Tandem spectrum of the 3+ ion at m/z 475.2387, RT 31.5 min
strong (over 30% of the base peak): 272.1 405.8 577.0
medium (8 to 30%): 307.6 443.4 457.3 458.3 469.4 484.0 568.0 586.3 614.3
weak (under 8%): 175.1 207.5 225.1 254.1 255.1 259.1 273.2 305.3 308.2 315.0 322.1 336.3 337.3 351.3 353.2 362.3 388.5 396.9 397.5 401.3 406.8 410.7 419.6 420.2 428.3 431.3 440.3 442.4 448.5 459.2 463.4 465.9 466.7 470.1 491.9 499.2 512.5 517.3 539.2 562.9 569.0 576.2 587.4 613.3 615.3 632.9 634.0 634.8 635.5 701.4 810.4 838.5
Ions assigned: [(175.1, "y1"), (272.1, "y2"), (307.6, "b3²⁺"), (362.3, "y6²⁺"), (405.8, "y7²⁺"), (442.4, "b1"), (458.3, "y4"), (459.2, "y4 13C"), (463.4, "y8²⁺"), (469.4, "p-H2O³⁺"), (484.0, "b6²⁺"), (512.5, "b7²⁺"), (568.0, "b8-H2O²⁺"), (577.0, "b8²⁺"), (586.3, "y5 or a3"), (614.3, "b3"), (615.3, "b3 13C"), (701.4, "b4"), (810.4, "y7"), (838.5, "b5")]
Possible peptides:
1) [TMTpro]-HGN[Deamidated]SHQGEPR (prob. 99%)
Mods: a TMTpro tag on the N-terminus and deamidation on N3
Theoretical neutral mass: 1422.6925 Da
Explained intensity: 71%
Organism: Homo sapiens
Stretches of unproven order: none

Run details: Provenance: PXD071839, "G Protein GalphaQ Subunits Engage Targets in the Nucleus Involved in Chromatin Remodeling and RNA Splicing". The sample material stems from Homo sapiens. Biotin labeling (500 µM, 1 h), streptavidin pulldown, on-bead trypsin digestion, TMT10plex labeling, high-pH reversed-phase fractionation into 8 fractions; nano-LC C18 on Orbitrap Fusion with multinotch SPS-MS3; Proteome Discoverer 2.4. Sample conditions: strain: HEK293A; material: cells; extract: streptavidin pulldown of biotinylated proteins; multiplexed conditions: Galphaq(Q209L)-TurboID, Galphaq(wild type)-TurboID, TurboID-CaaX control. The sample was digested using trypsin. The instrument was Orbitrap Fusion, and the fragmentation method was CID. Low-resolution MS/MS; allow 0.5 m/z on fragment masses.